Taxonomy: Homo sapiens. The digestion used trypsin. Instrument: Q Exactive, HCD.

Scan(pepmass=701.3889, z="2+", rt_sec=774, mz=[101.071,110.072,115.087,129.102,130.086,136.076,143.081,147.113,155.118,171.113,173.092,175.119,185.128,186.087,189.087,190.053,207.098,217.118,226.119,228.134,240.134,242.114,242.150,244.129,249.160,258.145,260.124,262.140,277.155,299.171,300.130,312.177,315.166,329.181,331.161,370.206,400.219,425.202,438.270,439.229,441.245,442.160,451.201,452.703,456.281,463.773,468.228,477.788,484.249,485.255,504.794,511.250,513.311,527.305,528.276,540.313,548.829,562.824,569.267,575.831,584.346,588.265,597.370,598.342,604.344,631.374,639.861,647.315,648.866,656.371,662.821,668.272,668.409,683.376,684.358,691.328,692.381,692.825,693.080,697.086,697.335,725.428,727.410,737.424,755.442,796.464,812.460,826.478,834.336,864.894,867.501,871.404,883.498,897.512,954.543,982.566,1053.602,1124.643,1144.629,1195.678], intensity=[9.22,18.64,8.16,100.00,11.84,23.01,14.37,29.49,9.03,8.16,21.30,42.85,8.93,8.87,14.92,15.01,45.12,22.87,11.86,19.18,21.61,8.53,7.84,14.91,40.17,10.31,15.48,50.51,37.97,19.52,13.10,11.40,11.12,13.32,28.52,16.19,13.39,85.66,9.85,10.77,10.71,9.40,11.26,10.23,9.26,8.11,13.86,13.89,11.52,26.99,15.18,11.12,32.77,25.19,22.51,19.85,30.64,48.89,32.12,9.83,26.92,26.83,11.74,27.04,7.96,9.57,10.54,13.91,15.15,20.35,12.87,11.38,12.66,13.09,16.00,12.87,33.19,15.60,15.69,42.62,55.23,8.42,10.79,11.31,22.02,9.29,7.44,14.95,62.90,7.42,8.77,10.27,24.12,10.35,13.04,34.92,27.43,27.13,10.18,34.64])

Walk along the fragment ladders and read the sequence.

Precursor: m/z 701.3889; charge: 2+; neutral mass: 1400.763 Da.

From a start of one proton (1.007), the b ions read from the N-terminal end:
b2 258.145: +257.138 = a gap (could be E + K, or R + T, in either order)
b3 329.181: +71.036 = A
b4 400.219: +71.038 = A
b5 528.276: +128.057 = Q
b6 656.371: +128.095 = K
b7 755.442: +99.071 = V
b8 812.460: +57.018 = G
b9 883.498: +71.038 = A
b10 982.566: +99.068 = V
b11 1053.602: +71.036 = A
b12 1124.643: +71.041 = A
b13 1195.678: +71.035 = A
Subtract the last b ion from the whole peptide (MH+, less water): 188.08 = a gap (could be S + T, in either order)

Partial sequence: [257.138]AAQKVGAVAAA[188.08].

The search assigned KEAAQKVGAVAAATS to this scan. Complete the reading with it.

Gap 257.138 -> KE (257.138)
Gap 188.08 -> TS (188.080)
Calculated mass 1400.762 Da; observed 1400.763 Da.

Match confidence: very high
Peak assignments: 207.10 (y2), 1144.63 (y13), 258.15 (b2), 329.18 (b3), 400.22 (b4), 528.28 (b5), 656.37 (b6), 755.44 (b7), 812.46 (b8), 883.50 (b9), 982.57 (b10), 1053.60 (b11), 527.31 (b11 2+), 1124.64 (b12), 562.82 (b12 2+), 1195.68 (b13), 598.34 (b13 2+), 648.87 (b14 2+), 189.09 (y2-H2O), 260.12 (y3-H2O), 331.16 (y4-H2O), 240.13 (b2-H2O), 511.25 (b5-NH3), 737.42 (b7-H2O), 639.86 (b14-H2O 2+), 692.38 (parent-H2O 2+), 226.12 (internal AAT-H2O), 228.13 (internal VGA), 242.15 (internal AVA), 244.13 (internal AAT), 299.17 (internal GAVA), 315.17 (internal AAAT), 101.07 (immonium Q)